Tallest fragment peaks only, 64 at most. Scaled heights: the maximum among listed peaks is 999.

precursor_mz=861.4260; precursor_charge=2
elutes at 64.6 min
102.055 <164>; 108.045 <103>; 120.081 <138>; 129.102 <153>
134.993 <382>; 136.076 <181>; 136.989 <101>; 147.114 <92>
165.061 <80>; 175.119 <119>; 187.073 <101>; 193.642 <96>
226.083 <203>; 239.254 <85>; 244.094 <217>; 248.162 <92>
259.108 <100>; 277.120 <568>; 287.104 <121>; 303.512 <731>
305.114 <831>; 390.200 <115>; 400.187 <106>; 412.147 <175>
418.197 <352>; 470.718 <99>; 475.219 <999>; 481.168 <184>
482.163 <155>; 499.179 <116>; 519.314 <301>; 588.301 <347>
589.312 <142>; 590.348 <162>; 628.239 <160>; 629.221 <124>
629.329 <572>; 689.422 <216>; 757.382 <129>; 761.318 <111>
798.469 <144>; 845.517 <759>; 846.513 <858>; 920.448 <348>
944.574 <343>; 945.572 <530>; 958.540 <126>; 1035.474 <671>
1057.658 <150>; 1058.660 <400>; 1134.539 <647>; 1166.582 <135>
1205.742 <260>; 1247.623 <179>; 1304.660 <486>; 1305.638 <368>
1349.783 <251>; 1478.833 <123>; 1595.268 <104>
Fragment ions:
175.119	y1
629.329	y5
757.382	y6
920.448	y7
1035.474	y8
1134.539	y9
1247.623	y10
1304.660	y11
305.114	b2
418.197	b3
475.219	b4
588.301	b5
287.104	b2-H2O
400.187	b3-H2O
277.120	a2
390.200	a3
102.055	E immonium
120.081	F immonium
136.076	Y immonium
Call: (+42.01)-DFLGLVDYQPDEIR
Reliability: 0.80

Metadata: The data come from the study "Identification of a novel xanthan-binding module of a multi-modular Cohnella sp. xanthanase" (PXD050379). Sampled organism(s): Cohnella sp. Sample details: strain: 56 VKM B-36720; genome: JAZDQE000000000; material: culture supernatant (secretome); extract: in-gel tryptic digest. The digesting enzyme was trypsin. Instrument and fragmentation method: Q Exactive HF, HCD.